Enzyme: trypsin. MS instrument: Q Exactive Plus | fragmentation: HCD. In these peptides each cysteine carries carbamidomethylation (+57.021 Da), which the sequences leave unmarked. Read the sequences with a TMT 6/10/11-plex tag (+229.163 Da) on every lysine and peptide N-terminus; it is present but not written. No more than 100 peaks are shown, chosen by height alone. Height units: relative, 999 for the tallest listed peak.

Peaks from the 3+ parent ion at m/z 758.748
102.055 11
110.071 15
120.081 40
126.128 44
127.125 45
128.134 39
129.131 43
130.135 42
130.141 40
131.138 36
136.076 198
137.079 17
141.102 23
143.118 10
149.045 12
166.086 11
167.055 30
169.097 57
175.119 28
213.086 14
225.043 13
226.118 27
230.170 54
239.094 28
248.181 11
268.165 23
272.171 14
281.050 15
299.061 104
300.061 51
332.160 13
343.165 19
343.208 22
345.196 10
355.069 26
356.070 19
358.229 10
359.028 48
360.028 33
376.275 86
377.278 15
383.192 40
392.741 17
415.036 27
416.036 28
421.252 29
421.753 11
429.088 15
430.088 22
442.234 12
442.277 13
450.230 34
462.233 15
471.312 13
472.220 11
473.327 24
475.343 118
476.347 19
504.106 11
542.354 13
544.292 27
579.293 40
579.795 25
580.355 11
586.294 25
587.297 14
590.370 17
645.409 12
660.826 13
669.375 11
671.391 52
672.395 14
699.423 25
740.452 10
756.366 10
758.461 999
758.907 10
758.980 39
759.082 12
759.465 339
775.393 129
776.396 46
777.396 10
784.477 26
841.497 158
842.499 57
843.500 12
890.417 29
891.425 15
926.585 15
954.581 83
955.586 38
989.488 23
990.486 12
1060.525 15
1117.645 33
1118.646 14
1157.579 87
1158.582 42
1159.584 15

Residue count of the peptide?
Length: 19 residues.

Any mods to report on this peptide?
No.

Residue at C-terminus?
R, that is, arginine.

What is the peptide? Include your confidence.
QIAELGIYPAVDPLDSTSR (99%)

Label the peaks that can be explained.
* 175.12 = y1
* 450.23 = y4
* 775.39 = y7
* 890.42 = y8
* 989.49 = y9
* 1060.53 = y10
* 1157.58 = y11
* 579.29 = y11++
* 660.83 = y12++
* 358.23 = b1
* 471.31 = b2
* 542.35 = b3
* 671.39 = b4
* 784.48 = b5
* 841.50 = b6
* 954.58 = b7
* 1117.65 = b8
* 926.59 = a7
* 268.17 = internal PAV
* 332.16 = internal YPA
* 383.19 = internal PAVD
* 102.06 = imm(E)
* 136.08 = imm(Y)
* 230.17 = cleaved tag
* 126.13 = tag reporter
* 127.13 = tag reporter
* 128.13 = tag reporter
* 129.13 = tag reporter
* 130.14 = tag reporter
* 130.14 = tag reporter
* 131.14 = tag reporter
* 137.08 = imm(Y) M+1
* 579.80 = y11++ M+1
* 672.40 = b4 M+1
* 776.40 = y7 M+1
* 777.40 = y7 M+2
* 842.50 = b6 M+1
* 843.50 = b6 M+2
* 891.43 = y8 M+1
* 955.59 = b7 M+1
* 990.49 = y9 M+1
* 1118.65 = b8 M+1
* 1158.58 = y11 M+1
* 1159.58 = y11 M+2

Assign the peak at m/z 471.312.
The m/z 471.312 peak is b2, meaning the first 2 residues (QI), charge 1+.

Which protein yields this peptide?
ATP synthase subunit beta (atpD, A0A6P1ZNR4), residues 332 to 350.

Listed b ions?
b1, b2, b3, b4, b5, b6, b7 and b8.

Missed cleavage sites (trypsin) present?
None were missed.